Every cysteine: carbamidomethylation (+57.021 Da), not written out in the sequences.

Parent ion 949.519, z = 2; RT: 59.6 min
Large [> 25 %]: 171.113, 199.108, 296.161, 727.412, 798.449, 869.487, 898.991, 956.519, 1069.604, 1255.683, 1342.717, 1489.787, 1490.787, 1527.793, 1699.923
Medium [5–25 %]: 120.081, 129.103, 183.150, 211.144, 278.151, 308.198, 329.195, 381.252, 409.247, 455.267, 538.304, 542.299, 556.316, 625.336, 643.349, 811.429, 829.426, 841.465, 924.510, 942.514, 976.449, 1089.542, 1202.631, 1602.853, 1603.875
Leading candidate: TPPIFSWLSAAPTSLGPR
ID confidence: near certain, 99%
Elemental formula: C89H136N22O24
Intensity explained: 90%
Cleavages seen: 12 of 17
Organism: Homo sapiens
Measured neutral mass: 1897.023 Da
Residues the ladder does not order: P12-L15, G16-R18
Assignments:
immonium F 120.081
a2 171.113
int(PI-CO) 183.150
b2 199.108
int(PI) 211.144
b3-H2O 278.151
b3 296.161
int(PPI) 308.198
y3 329.195
a4 381.252
b4 409.247
int(PPIF) 455.267
b5-H2O 538.304
int(PPIFS) 542.299
b5 556.316
b6-H2O 625.336
b6 643.349
y7 727.412
y8 798.449
b7 829.426
y16-H2O++ 841.465
y9 869.487
y17++ 898.991
b8 942.514
y10 956.519
y11 1069.604
y12 1255.683
y13 1342.717
y14 1489.787
y14 isotope 1490.787
y16 1699.923

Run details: Biological source: Homo sapiens. The fragments were produced by HCD.